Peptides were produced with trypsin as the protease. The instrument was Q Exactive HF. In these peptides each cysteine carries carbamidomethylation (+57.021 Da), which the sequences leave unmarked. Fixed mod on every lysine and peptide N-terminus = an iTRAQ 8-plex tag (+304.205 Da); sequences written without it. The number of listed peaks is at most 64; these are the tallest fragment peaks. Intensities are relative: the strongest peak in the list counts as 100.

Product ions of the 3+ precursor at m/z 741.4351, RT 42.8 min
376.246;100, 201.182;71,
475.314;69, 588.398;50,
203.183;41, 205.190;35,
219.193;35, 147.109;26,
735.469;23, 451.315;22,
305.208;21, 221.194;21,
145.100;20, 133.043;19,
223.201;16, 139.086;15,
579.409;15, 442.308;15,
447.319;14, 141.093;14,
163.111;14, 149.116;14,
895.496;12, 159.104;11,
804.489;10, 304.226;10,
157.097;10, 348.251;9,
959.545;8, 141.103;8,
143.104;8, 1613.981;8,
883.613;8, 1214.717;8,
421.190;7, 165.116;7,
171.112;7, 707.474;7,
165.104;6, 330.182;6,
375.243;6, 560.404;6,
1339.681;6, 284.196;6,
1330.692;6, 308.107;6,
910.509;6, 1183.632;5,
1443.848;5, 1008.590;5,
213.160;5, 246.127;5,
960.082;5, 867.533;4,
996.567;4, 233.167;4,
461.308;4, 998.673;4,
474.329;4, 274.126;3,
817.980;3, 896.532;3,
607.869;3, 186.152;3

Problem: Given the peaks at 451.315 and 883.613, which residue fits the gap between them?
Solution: The spacing of 432.298 matches lysine (K) with an iTRAQ 8-plex tag, whose residue mass is 432.300.

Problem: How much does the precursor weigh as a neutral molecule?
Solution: 2221.283 Da, obtained as 3 × (m/z − 1.00728).

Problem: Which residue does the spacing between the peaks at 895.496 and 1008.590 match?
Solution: The interval measures 113.094 and matches leucine or isoleucine (L/I), residue mass 113.084.

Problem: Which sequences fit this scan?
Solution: AVLFCLSEDKK - very strong, 99%

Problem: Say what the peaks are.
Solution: 451.315 y1, 883.613 y2, 442.308 y2(2+), 1214.717 y5, 607.869 y5(2+), 376.246 b1, 475.314 b2, 588.398 b3, 735.469 b4, 895.496 b5, 1008.590 b6, 1339.681 b9, 348.251 a1, 447.319 a2, 560.404 a3, 707.474 a4, 421.190 internal LFC, 133.043 imm. C(cam), 305.208 tag ion